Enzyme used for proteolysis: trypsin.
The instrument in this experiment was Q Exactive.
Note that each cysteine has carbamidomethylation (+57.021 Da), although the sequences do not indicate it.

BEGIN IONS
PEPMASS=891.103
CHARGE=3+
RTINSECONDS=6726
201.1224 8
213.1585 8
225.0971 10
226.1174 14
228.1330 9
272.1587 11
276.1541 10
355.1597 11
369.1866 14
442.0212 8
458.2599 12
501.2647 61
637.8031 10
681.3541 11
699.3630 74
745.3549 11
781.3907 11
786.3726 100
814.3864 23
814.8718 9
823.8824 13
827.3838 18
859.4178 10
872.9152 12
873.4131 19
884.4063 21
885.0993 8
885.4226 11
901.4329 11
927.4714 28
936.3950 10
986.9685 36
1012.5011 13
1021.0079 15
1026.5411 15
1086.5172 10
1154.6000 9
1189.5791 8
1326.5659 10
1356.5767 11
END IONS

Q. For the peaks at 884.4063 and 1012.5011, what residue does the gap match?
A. Peak-to-peak difference 128.0948; matches lysine (K), residue mass 128.0950.

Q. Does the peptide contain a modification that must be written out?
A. The answer is no.

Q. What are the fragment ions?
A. 699.3630 = y6+ | 501.2647 = y4+ | 986.9685 = b17++ | 927.4714 = y8+ | 814.3864 = y7+ | 884.4063 = b8+ | 873.4131 = b15++ 13C | 827.3838 = b7+ | 1026.5411 = y9+ | 369.1866 = b3+ | 226.1174 = int PQ | 1012.5011 = b9+ | 872.9152 = b15++ | 681.3541 = y6-H2O+ | 355.1597 = int PQE | 885.4226 = prec-NH3+++ | 1086.5172 = y19-H2O++ | 276.1541 = y2+ | 637.8031 = b11++ | 1154.6000 = y10+ | 814.8718 = b14-NH3++ | 228.1330 = int QV | 201.1224 = int LS | 213.1585 = int VL | 885.0993 = prec-H2O+++ | 1189.5791 = b21-H2O++

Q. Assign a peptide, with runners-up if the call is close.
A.
1. RPDLSEEGKFDGWQVLDPTPQEK	near certain, 99%

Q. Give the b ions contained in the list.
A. b3, b7, b8, b9, b11, b15 and b17.

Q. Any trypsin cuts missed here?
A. 1, C-terminal to K9.

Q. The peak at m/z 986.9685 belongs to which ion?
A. The signal at m/z 986.9685 is annotated b17++: the first 17 residues (RPDLSEEGKFDGWQVLD), charge 2+.